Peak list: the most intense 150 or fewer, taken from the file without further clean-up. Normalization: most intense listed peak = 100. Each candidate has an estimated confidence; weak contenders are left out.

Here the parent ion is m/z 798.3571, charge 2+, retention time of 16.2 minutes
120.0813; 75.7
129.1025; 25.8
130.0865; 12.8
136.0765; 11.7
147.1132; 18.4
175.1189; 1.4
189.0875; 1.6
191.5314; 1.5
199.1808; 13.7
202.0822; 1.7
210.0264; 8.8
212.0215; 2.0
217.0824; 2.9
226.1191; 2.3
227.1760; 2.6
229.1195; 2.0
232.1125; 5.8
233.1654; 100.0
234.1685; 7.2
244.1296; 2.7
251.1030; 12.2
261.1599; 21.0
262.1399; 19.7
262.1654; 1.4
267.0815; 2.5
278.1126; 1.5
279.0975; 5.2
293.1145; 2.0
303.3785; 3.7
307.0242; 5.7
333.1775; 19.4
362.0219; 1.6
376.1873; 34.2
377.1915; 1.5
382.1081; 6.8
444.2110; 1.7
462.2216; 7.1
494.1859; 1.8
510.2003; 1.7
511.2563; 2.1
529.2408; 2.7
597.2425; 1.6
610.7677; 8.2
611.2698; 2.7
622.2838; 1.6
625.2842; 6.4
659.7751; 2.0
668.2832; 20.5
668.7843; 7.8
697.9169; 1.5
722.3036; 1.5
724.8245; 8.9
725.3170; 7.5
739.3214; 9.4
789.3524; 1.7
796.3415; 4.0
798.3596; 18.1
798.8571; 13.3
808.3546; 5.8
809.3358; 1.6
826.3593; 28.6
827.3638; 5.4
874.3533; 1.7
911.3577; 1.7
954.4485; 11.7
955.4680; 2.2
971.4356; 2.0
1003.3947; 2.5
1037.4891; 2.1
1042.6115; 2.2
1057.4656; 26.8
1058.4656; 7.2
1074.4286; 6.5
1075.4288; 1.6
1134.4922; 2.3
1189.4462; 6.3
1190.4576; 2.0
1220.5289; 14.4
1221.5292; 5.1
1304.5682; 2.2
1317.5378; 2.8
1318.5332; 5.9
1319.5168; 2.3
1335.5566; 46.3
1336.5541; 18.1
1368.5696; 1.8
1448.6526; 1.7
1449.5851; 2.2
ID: FIDYCKSNYEADK (very strong, 99%)
Molecular formula: C71H102N16O24S; Monoisotopic mass: 1594.6974 Da; Error: +1.4 ppm; Bonds covered: 12 of 12; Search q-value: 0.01; Observed mass: 1594.700 Da
Peak assignments: 120.0813: imm(F), 129.1025: y1-18, 130.0865: y1-17, 136.0765: imm(Y), 147.1132: y1, 202.0822: internal SN, 229.1195: internal ID, 232.1125: internal CK, 233.1654: a2, 234.1685: a2+i, 244.1296: y2-18, 251.1030: internal DY-28, 261.1599: b2, 262.1399: y2, 262.1654: b2+i, 267.0815: internal YC, 278.1126: internal NY, 279.0975: internal DY, 293.1145: internal YE, 333.1775: y3, 376.1873: b3, 377.1915: b3+i, 382.1081: internal DYC, 444.2110: y4-18, 462.2216: y4, 494.1859: internal SNYE, 510.2003: internal DYCK, 529.2408: y9^2, 610.7677: y10^2, 611.2698: y10^2+i, 625.2842: y5, 659.7751: y11-17^2, 668.2832: y11^2, 668.7843: y11^2+i, 722.3036: y6-17, 724.8245: y12^2, 739.3214: y6, 789.3524: precursor-18^2, 798.3596: precursor^2, 798.8571: precursor^2+i, 808.3546: y7-18, 809.3358: y7-17, 826.3593: y7, 827.3638: y7+i, 954.4485: y8, 971.4356: b8, 1057.4656: y9, 1058.4656: y9+i, 1134.4922: b9, 1220.5289: y10, 1221.5292: y10+i, 1317.5378: b11-17, 1318.5332: y11-17, 1335.5566: y11, 1336.5541: y11+i, 1448.6526: y12, 1449.5851: b12

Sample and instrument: The proteins had been digested by trypsin. Instrument = Q Exactive HF; fragmentation = HCD.